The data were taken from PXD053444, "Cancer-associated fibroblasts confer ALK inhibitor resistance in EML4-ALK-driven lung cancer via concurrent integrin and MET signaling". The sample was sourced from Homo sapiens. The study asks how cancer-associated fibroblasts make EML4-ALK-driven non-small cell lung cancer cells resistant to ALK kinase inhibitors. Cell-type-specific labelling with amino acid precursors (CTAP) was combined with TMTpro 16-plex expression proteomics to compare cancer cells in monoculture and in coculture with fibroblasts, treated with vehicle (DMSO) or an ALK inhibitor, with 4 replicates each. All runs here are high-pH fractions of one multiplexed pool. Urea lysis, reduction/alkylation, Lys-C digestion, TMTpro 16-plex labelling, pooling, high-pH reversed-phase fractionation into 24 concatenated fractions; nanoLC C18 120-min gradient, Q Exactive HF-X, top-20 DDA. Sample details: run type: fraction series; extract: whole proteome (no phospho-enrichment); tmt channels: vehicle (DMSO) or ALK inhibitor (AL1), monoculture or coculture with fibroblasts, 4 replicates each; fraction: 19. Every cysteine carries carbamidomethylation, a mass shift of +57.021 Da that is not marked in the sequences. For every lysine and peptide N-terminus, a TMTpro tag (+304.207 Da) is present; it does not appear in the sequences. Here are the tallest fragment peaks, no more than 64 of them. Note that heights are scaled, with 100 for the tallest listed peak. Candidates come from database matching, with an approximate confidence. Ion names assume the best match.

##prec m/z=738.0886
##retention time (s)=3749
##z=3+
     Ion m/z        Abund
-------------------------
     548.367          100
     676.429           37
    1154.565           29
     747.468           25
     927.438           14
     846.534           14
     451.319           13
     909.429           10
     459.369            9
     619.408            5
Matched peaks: 451.319 (y1+); 548.367 (y2+); 619.408 (y3+); 676.429 (y4+); 747.468 (y5+); 846.534 (y6+); 927.438 (b6+); 1154.565 (b8+); 909.429 (b6-H2O+)
Sequences that fit:
1. EMSSSTLNLVVAGAPK | secure
Mods: only the fixed ones
Elemental formula: C84[13C]14H168N20[15N]4O30S
Error: +0.4 ppm
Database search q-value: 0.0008
Source protein: Polyribonucleotide nucleotidyltransferase 1, mitochondrial (PNPT1, Q8TCS8)
Residues: 208-223
Species: Homo sapiens
Neutral mass: 2211.244 Da
Order not shown by the fragments: E1-T6, L7-N8, L9-V10